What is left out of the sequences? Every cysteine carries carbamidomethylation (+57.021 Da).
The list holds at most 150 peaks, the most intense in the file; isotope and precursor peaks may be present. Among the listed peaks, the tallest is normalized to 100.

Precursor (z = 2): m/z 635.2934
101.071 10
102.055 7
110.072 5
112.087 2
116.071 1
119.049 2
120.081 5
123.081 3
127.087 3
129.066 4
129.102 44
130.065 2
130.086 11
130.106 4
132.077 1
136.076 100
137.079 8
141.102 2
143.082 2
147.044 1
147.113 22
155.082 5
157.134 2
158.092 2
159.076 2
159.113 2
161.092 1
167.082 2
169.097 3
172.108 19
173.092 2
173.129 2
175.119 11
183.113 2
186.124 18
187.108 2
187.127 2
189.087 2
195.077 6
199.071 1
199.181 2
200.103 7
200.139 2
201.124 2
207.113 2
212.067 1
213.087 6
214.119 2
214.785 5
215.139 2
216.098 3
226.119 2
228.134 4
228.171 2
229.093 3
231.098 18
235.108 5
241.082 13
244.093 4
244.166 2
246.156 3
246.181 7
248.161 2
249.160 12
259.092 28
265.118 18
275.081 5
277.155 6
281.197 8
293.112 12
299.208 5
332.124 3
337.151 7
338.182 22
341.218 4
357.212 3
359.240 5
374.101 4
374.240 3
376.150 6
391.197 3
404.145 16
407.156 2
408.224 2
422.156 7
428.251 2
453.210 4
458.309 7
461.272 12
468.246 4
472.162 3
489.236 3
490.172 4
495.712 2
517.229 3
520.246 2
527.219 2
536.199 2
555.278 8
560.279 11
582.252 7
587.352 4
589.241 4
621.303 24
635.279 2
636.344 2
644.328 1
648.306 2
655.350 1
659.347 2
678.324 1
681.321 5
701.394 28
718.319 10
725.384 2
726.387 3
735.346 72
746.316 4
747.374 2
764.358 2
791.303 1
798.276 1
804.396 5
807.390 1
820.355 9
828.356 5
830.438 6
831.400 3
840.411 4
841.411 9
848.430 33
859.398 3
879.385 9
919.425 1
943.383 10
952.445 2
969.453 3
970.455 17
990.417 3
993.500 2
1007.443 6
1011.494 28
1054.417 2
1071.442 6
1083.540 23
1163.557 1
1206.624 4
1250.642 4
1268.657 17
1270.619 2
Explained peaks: 147.113 -> y1; 246.181 -> y2; 374.240 -> y3; 461.272 -> y4; 621.303 -> y5; 735.346 -> y6; 848.430 -> y7; 1011.494 -> y8; 259.092 -> b2; 422.156 -> b3; 129.102 -> y1-H2O; 130.086 -> y1-NH3; 228.171 -> y2-H2O; 357.212 -> y3-NH3; 718.319 -> y6-NH3; 831.400 -> y7-NH3; 241.082 -> b2-H2O; 404.145 -> b3-H2O; 517.229 -> b4-H2O; 791.303 -> b6-H2O; 102.055 -> a1; 231.098 -> a2; 200.139 -> int(LN-CO); 216.098 -> int(SQ); 228.134 -> int(LN); 249.160 -> int(YL-CO); 265.118 -> int(EY-CO); 275.081 -> int(NC); 277.155 -> int(YL); 293.112 -> int(EY); 391.197 -> int(YLN); 490.172 -> int(NCSQ); 101.071 -> imm. Q; 136.076 -> imm. Y; 130.106 -> y1-H2O isotope; 137.079 -> imm. Y isotope
Best candidate: EEYLNCSQVK, confident
Modifications: only the fixed ones
Precursor error: +1.2 ppm
Cleavages seen: 8 of 9
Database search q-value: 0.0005
Observed mass: 1268.572 Da
Residues the ladder does not order: none

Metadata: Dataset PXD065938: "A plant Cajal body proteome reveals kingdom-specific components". This one is from Nicotiana benthamiana. Conditions of this sample: material: leaf; extract: streptavidin-enriched biotinylated proteins; treatment: biotin labelling; method: Q Exactive HF, top7; pooled peak list. Peptides were produced with trypsin as the protease. Note that fragments of known charge are reported as if singly charged.